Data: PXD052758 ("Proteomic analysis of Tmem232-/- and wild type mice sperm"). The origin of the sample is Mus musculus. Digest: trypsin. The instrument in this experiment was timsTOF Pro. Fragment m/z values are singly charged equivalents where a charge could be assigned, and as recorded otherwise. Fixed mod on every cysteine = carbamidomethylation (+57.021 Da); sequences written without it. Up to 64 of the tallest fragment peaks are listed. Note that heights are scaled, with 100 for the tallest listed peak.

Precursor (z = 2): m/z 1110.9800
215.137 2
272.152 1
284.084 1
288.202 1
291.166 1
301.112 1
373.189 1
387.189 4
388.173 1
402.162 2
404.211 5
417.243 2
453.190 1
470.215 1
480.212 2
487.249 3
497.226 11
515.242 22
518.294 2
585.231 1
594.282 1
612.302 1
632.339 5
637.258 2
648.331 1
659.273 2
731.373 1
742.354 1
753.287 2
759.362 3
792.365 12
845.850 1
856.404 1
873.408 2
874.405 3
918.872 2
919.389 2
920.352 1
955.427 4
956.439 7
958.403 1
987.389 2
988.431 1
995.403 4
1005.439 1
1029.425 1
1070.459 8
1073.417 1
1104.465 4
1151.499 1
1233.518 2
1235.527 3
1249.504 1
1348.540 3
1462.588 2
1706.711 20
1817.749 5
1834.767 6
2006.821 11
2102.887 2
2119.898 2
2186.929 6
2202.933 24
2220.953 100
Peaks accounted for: y2 +LR (288.202) | y3 +E (417.243) | y4 +T (518.294) | y5 +N (632.339) | y6 +C (792.365) | y7 +Y (955.427) | y8 +D (1070.459) | y9 +Y (1233.518) | y10 +D (1348.540) | y11 +N (1462.588) | y13 +PF (1706.711) | y14 +Q (1834.767) | y16 +GD (2006.821) | y17 +I (2119.898) | b2 +TI (215.137) | b4 +GD (387.189) | b5 +Q (515.242) | b6 +P (612.302) | b7 +F (759.362) | b8 +N (873.408) | b9 +D (988.431) | b10 +Y (1151.499) | y14-17 (1817.749) | y16-17^2 (995.403) | y17-17 (2102.887) | b5-18 (497.226) | b6-18 (594.282) | b11-17 (1249.504) | a5 (487.249) | a7 (731.373) | precursor (2220.953) | internal-GDQ (301.112) | internal-QPF (373.189) | internal-PFNDY (637.258)
Possible peptides: {"TIGDQPFNDYDYCNTELR": 0.99}
Modified residues: only the fixed ones
Bonds covered: 15 of 17
Taxon: Mus musculus
Termini: one end was not made by the enzyme
Order taken from the database: G3-D4, L17-R18